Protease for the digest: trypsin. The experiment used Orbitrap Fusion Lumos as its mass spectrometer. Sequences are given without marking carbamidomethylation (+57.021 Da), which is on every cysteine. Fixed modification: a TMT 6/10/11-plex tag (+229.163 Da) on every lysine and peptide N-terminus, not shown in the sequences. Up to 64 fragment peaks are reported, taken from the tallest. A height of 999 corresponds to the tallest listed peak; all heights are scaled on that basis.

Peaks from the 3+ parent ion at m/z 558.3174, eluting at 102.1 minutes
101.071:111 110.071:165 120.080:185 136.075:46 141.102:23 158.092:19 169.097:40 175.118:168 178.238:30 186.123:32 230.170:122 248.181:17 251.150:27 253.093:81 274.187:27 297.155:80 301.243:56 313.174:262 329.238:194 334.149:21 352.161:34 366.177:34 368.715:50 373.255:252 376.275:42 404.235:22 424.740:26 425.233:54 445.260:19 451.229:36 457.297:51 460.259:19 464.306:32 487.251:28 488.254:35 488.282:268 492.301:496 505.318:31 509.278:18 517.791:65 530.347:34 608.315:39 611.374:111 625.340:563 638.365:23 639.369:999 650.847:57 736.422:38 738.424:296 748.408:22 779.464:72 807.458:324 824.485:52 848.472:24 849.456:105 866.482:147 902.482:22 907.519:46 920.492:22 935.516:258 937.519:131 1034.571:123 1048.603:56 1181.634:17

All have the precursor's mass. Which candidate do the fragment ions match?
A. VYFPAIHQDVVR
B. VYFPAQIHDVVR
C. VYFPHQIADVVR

It is B, VYFPAQIHDVVR. How many b and y ions match? 15 for A, 20 for B and 13 for C.

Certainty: 99%
Peak assignments: 175.118 -> y1, 274.187 -> y2, 373.255 -> y3, 488.282 -> y4, 625.340 -> y5, 313.174 -> y5²⁺, 738.424 -> y6, 866.482 -> y7, 937.519 -> y8, 1034.571 -> y9, 517.791 -> y9²⁺, 1181.634 -> y10, 329.238 -> b1, 492.301 -> b2, 639.369 -> b3, 736.422 -> b4, 807.458 -> b5, 935.516 -> b6, 1048.603 -> b7, 650.847 -> b9²⁺, 158.092 -> y1-NH3, 608.315 -> y5-NH3, 848.472 -> y7-H2O, 849.456 -> y7-NH3, 424.740 -> y7-H2O²⁺, 425.233 -> y7-NH3²⁺, 920.492 -> y8-NH3, 460.259 -> y8-H2O²⁺, 509.278 -> y9-NH3²⁺, 301.243 -> a1, 464.306 -> a2, 611.374 -> a3, 779.464 -> a5, 907.519 -> a6, 141.102 -> int PA-CO, 169.097 -> int PA, 251.150 -> int IH, 253.093 -> int HD, 297.155 -> int PAQ, 352.161 -> int HDV, 366.177 -> int IHD, 451.229 -> int HDVV, 101.071 -> imm(Q), 110.071 -> imm(H), 120.080 -> imm(F), 136.075 -> imm(Y), 230.170 -> whole tag